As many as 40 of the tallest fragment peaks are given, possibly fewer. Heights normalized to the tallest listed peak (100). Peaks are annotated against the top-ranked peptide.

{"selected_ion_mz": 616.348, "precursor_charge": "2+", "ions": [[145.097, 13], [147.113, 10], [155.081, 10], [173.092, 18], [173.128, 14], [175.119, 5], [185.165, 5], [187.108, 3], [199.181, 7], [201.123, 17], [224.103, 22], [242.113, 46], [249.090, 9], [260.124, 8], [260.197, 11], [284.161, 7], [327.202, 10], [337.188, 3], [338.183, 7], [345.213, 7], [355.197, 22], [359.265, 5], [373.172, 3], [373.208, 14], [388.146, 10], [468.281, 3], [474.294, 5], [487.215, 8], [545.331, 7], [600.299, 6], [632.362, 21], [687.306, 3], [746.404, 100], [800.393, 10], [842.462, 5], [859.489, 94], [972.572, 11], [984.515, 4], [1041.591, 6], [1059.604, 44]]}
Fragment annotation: 746.404 [y7] | 859.489 [y8] | 242.113 [b3-H2O] | 1059.604 [y10] | 355.197 [b4-H2O] | 632.362 [y6] | 173.092 [b2] | 201.123 [int SL] | 173.128 [int SL-CO] | 373.208 [b4] | 145.097 [a2] | 260.197 [y2] | 972.572 [y9] | 147.113 [y1] | 155.081 [b2-H2O] | 388.146 [int NSAD] | 260.124 [b3] | 345.213 [a4] | 545.331 [y5] | 1041.591 [y10-H2O] | 842.462 [y8-NH3] | 474.294 [y4] | 359.265 [y3] | 373.172 [int SADV] | 468.281 [b5-H2O]
Top candidate: ATSLINSADVLK
Conf.: 99%
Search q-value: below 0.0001 | Measured neutral mass: 1230.681 Da | Order not shown by the fragments: A1-T2

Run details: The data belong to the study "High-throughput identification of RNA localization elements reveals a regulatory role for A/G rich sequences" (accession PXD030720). Sample origin: Mus musculus. Experimental condition: material: RNA pull-down eluate from differentiated neuronal cell lysate; extract: desthiobiotinylated RNA affinity purification. Peptides were generated by digestion with trypsin. Acquisition instrument: Q Exactive HF. Fragment peaks have been charge-reduced to 1+ wherever their charge could be determined.